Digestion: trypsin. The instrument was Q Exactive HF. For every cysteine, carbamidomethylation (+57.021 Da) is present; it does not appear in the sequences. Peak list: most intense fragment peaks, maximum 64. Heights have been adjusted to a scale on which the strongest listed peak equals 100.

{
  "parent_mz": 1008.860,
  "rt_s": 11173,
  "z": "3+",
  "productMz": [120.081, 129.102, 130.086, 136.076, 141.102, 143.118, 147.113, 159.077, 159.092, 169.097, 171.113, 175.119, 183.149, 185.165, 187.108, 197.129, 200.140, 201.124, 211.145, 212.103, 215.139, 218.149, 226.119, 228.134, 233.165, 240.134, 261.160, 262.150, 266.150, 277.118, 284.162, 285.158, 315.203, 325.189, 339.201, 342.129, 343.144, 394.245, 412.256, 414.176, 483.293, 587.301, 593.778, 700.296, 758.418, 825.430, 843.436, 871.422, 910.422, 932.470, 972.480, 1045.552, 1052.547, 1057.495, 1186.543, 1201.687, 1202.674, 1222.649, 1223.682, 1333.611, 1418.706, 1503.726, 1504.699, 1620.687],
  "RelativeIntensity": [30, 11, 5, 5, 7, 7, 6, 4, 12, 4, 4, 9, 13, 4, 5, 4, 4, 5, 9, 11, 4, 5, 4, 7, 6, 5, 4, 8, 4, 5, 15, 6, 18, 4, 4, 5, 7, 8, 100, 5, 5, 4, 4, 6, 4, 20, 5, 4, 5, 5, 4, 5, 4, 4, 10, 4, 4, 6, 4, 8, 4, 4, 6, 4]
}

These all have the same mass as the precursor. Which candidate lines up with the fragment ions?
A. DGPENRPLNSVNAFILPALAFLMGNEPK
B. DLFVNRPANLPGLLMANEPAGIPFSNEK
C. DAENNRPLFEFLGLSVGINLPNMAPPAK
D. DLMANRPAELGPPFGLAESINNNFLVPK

Result: C, DAENNRPLFEFLGLSVGINLPNMAPPAK.

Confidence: 0.99
Peaks accounted for:
y4: 412.256
F immonium: 120.081
y8: 825.430
y3: 315.203
PL-CO internal: 183.149
PN internal: 212.103
y1-H2O: 129.102
b10: 1186.543
PL internal: 211.145
y4-H2O: 394.245
b11: 1333.611
LG-CO internal: 143.118
AP-CO internal: 141.102
IN internal: 228.134
PNM internal: 343.144
y1: 147.113
GIN internal: 285.158
b6: 700.296
y12: 1222.649
LF-CO internal: 233.165
b8: 910.422
SV internal: 187.108
y5: 483.293
FE internal: 277.118
y2: 218.149
y2-NH3: 201.124
y1-NH3: 130.086
AP internal: 169.097
APP internal: 266.150
LG internal: 171.113
LF internal: 261.160
b9: 1057.495
b13: 1503.726
b10++: 593.778
y10: 1052.547
NLP internal: 325.189
a2: 159.077
y2-H2O: 200.140